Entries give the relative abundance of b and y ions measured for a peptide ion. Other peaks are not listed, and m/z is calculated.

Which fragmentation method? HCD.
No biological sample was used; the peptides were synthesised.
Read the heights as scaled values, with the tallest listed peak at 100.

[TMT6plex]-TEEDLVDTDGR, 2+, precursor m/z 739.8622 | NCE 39
175.119 ... 10 <y1>
232.140 ... 100 <y2>
331.218 ... 9 <b1>
347.167 ... 4 <y3>
448.215 ... 34 <y4>
460.260 ... 9 <b2>
563.242 ... 3 <y5>
589.303 ... 7 <b3>
662.310 ... 2 <y6>
704.330 ... 44 <b4>
775.394 ... 16 <y7>
817.414 ... 16 <b5>
890.421 ... 3 <y8>
916.482 ... 5 <b6>
1019.464 ... 3 <y9>
1031.509 ... 10 <b7>
1148.507 ... 1 <y10>
1247.584 ... 4 <b9>
1304.605 ... 2 <b10>

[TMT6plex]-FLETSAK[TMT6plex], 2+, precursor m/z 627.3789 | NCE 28
376.276 ... 32 <y1>
377.239 ... 98 <b1>
447.313 ... 24 <y2>
490.323 ... 60 <b2>
534.345 ... 47 <y3>
619.365 ... 100 <b3>
635.393 ... 95 <y4>
720.413 ... 28 <b4>
764.435 ... 62 <y5>
807.445 ... 17 <b5>
877.519 ... 67 <y6>

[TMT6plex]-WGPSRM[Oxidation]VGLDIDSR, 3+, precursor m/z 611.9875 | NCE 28
175.119 ... 3 <y1>
262.151 ... 100 <y2>
407.232 ... 4 <b5++>
416.250 ... 3 <b1>
473.271 ... 1 <b2>
480.750 ... 1 <b6++>
490.262 ... 9 <y4>
605.289 ... 2 <y5>
615.337 ... 1 <b9++>
672.850 ... 14 <b10++>
709.856 ... 1 <y13++>
775.394 ... 3 <y7>
786.906 ... 50 <b12++>
830.422 ... 1 <b13++>

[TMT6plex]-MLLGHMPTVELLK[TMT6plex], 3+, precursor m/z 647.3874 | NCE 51
361.211 ... 94 <b1>
376.276 ... 41 <y1>
391.233 ... 6 <b5++>
474.295 ... 95 <b2>
489.360 ... 24 <y2>
587.379 ... 57 <b3>
602.444 ... 12 <y3>
644.400 ... 100 <b4>
731.486 ... 7 <y4>
781.459 ... 7 <b5>
830.555 ... 3 <y5>
931.603 ... 2 <y6>

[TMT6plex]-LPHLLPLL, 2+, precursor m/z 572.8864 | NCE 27
245.186 ... 5 <y2>
342.239 ... 100 <y3>
345.729 ... 34 <b4++>
401.763 ... 1 <y7++>
402.271 ... 38 <b5++>
450.797 ... 11 <b6++>
455.323 ... 8 <y4>
507.339 ... 20 <b7++>
577.366 ... 8 <b3>
690.450 ... 12 <b4>
802.519 ... 2 <y7>
803.534 ... 54 <b5>

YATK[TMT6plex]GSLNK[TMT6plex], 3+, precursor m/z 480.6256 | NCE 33
235.108 ... 27 <b2>
336.155 ... 4 <b3>
347.210 ... 2 <b4++>
375.721 ... 2 <b5++>
376.276 ... 32 <y1>
490.319 ... 86 <y2>
552.861 ... 32 <y6++>
603.385 ... 100 <y7++>
638.903 ... 19 <y8++>
690.435 ... 14 <y4>
693.413 ... 2 <b4>
747.456 ... 30 <y5>
750.435 ... 4 <b5>
837.467 ... 4 <b6>

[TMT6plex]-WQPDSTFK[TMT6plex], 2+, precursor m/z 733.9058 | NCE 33
376.276 ... 30 <y1>
416.250 ... 80 <b1>
523.344 ... 15 <y2>
544.308 ... 100 <b2>
624.392 ... 10 <y3>
711.424 ... 55 <y4>
756.388 ... 35 <b4>
826.451 ... 5 <y5>
923.504 ... 75 <y6>
1051.562 ... 10 <y7>

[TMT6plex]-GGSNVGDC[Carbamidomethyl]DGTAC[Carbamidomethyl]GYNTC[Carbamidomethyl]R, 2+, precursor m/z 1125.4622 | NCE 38
175.119 ... 27 <y1>
287.192 ... 17 <b1>
335.150 ... 9 <y2>
344.213 ... 14 <b2>
431.245 ... 21 <b3>
436.197 ... 9 <y3>
545.288 ... 74 <b4>
550.240 ... 9 <y4>
644.357 ... 36 <b5>
701.378 ... 14 <b6>
713.304 ... 7 <y5>
770.325 ... 16 <y6>
816.405 ... 75 <b7>
930.356 ... 14 <y7>
976.436 ... 6 <b8>
1001.393 ... 10 <y8>
1091.463 ... 50 <b9>
1102.440 ... 6 <y9>
1148.484 ... 6 <b10>
1159.462 ... 100 <y10>
1249.532 ... 8 <b11>
1274.489 ... 6 <y11>
1320.569 ... 7 <b12>
1434.520 ... 24 <y12>
1480.599 ... 3 <b13>
1606.568 ... 11 <y14>

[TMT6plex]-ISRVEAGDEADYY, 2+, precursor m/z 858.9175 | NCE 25
182.081 ... 2 <y1>
343.254 ... 2 <b1>
345.145 ... 6 <y2>
529.296 ... 29 <b8++>
593.817 ... 10 <b9++>
629.335 ... 6 <b10++>
686.849 ... 100 <b11++>
768.381 ... 30 <b12++>
814.498 ... 2 <b5>
1057.584 ... 2 <b8>
1186.627 ... 1 <b9>
1257.664 ... 1 <b10>
1372.691 ... 3 <b11>

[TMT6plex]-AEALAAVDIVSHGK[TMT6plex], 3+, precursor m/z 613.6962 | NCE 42
285.682 ... 36 <y3++>
301.207 ... 7 <b1>
329.198 ... 17 <y4++>
376.276 ... 17 <y1>
430.250 ... 17 <b2>
433.297 ... 100 <y2>
435.274 ... 2 <y6++>
501.287 ... 32 <b3>
570.356 ... 28 <y3>
614.371 ... 49 <b4>
657.388 ... 43 <y4>
685.408 ... 63 <b5>
756.445 ... 60 <b6>
855.514 ... 8 <b7>
869.541 ... 2 <y6>
970.541 ... 46 <b8>
984.568 ... 3 <y7>
1083.625 ... 4 <b9>

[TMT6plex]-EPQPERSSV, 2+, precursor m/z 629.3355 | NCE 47
118.086 ... 5 <y1>
205.118 ... 8 <y2>
292.150 ... 1 <y3>
359.213 ... 100 <b1>
448.251 ... 21 <y4>
456.266 ... 19 <b2>
483.764 ... 7 <b6++>
527.280 ... 2 <b7++>
570.796 ... 3 <b8++>
577.294 ... 2 <y5>
584.324 ... 67 <b3>
674.347 ... 26 <y6>
681.377 ... 2 <b4>
802.405 ... 3 <y7>
810.419 ... 7 <b5>
899.458 ... 51 <y8>

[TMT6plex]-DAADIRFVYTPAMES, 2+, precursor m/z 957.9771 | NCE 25
345.197 ... 15 <b1>
366.133 ... 3 <y3>
416.234 ... 3 <b2>
487.271 ... 4 <b3>
534.223 ... 30 <y5>
559.314 ... 2 <b8++>
602.298 ... 100 <b4>
635.271 ... 8 <y6>
640.845 ... 4 <b9++>
691.369 ... 19 <b10++>
739.896 ... 3 <b11++>
775.414 ... 19 <b12++>
798.334 ... 2 <y7>
840.935 ... 40 <b13++>
871.484 ... 2 <b6>
905.456 ... 79 <b14++>
1117.620 ... 4 <b8>
1200.572 ... 2 <y10>
1280.684 ... 6 <b9>
1313.656 ... 40 <y11>
1381.731 ... 8 <b10>
1570.757 ... 3 <y14>